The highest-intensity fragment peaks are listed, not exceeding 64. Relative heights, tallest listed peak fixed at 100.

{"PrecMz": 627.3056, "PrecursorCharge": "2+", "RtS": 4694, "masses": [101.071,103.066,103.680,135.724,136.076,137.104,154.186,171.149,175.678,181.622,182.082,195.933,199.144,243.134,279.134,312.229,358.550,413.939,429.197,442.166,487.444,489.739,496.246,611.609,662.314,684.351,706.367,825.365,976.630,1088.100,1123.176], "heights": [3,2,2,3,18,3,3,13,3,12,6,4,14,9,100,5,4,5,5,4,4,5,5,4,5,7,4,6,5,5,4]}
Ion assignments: [(182.082, "y1 +Y"), (279.134, "y2 +P"), (199.144, "b2 +VV"), (312.229, "b3 +L"), (684.351, "b7"), (171.149, "a2"), (243.134, "internal LE"), (429.197, "internal LEAD"), (101.071, "Q immonium"), (136.076, "Y immonium")]
Best match: VVLEADGYQPY
Chance of being right: 99%
Close rivals: n/a
PTMs: none | Calculated mass: 1252.5976 Da | Error: -0.7 ppm | Intensity explained: 67% | Cleavages seen: 5 of 10 | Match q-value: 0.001 | Measured neutral mass: 1252.597 Da | Order not shown by the fragments: E4-G7, Y8-Q9

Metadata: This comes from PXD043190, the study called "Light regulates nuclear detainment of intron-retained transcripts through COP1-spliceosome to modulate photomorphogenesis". The sample was sourced from Arabidopsis thaliana. Proteolysis: trypsin. Measured on Orbitrap Fusion (HCD).